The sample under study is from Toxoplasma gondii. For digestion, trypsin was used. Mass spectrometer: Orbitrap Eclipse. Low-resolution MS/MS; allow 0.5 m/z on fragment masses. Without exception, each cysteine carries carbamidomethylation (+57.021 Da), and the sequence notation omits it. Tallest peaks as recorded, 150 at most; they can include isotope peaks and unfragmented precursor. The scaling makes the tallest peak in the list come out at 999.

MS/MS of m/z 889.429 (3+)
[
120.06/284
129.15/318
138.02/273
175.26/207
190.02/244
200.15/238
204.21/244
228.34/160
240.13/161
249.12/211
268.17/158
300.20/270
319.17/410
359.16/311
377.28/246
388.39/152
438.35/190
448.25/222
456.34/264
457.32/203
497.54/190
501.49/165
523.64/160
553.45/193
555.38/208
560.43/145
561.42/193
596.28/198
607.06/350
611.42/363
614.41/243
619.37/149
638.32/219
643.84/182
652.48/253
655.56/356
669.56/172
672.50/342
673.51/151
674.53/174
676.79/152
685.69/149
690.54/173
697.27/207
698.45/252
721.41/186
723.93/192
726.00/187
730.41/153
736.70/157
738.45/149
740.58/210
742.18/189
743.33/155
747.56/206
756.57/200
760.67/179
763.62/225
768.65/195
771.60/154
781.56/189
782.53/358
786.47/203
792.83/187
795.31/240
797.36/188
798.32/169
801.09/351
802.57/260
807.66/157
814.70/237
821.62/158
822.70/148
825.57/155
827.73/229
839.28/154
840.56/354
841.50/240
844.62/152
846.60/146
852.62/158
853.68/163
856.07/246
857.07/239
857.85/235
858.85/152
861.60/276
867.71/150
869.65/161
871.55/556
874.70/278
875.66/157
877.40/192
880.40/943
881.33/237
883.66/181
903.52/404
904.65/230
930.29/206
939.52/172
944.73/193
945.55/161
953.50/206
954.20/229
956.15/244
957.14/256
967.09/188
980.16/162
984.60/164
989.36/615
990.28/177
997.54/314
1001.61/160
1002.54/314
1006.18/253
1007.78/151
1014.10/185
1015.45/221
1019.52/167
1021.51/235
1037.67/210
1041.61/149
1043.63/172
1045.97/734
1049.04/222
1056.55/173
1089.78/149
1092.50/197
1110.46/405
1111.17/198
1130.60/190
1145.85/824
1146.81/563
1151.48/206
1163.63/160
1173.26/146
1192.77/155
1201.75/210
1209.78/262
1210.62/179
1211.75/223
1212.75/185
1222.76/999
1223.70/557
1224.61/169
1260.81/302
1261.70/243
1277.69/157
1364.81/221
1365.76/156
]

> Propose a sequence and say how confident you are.
  M[Oxidation]TQAELAQAINEKPSVVNDYESGR, 99%

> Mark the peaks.
175.26 y1+ | 319.17 y3+ | 611.42 y5+ | 840.56 y7+ | 939.52 y8+ | 1222.76 y11+ | 989.36 y18++ | 1045.97 y19++ | 1145.85 y21++ | 249.12 b2+ | 377.28 b3+ | 690.54 b6+ | 771.60 b14++ | 672.50 b6-H2O+ | 871.55 b8-H2O+ | 448.25 y4+ or b4+ | 740.58 y13++ or y20+++ | 1110.46 y20++ or b20++ | 673.51 b6-H2O+ isotope | 841.50 y7+ isotope | 1223.70 y11+ isotope

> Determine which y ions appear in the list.
y1, y3, y5, y7, y8, y11, y18, y19 and y21.

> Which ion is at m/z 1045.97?
At m/z 1045.97: y19++, corresponding to the last 19 residues (LAQAINEKPSVVNDYESGR), charge 2+.

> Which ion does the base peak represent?
Assignment for m/z 1222.76: y11+, i.e. the last 11 residues (PSVVNDYESGR), charge 1+.